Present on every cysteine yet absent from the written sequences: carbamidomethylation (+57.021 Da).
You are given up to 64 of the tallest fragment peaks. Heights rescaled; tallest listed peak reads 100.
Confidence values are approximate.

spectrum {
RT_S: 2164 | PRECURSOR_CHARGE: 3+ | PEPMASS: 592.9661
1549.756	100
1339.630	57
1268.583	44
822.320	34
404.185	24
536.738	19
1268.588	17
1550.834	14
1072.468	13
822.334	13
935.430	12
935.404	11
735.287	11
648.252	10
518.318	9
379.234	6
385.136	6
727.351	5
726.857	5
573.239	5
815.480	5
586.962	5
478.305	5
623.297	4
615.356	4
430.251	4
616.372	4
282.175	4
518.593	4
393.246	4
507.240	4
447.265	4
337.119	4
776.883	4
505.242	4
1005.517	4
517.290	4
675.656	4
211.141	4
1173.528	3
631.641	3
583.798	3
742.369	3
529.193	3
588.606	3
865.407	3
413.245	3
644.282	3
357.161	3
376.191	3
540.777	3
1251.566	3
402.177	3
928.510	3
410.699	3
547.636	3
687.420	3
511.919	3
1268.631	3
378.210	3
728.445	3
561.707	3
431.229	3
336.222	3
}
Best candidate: QVPIAPVHLSSEDGGDR - almost certain
Explained intensity: 57%; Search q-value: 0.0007; Species: Homo sapiens; Observed mass: 1775.876 Da; Residues whose order the peaks leave open: Q1-V2, P6-V7, E12-D13, G14-R17
Fragment matches:
m/z 379.234: int(PIAP)
m/z 404.185: y4
m/z 536.738: y10++
m/z 586.962: precursor-H2O+++
m/z 615.356: int(PIAPVH)
m/z 648.252: y6
m/z 687.420: b7-H2O
m/z 726.857: y14++
m/z 735.287: y7
m/z 822.320: y8
m/z 935.404: y9
m/z 1072.468: y10
m/z 1251.566: y12-NH3
m/z 1268.588: y12
m/z 1339.630: y13
m/z 1549.756: y15

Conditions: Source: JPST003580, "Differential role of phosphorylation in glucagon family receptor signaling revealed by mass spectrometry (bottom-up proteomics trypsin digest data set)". Organism: Homo sapiens. For digestion, trypsin was used.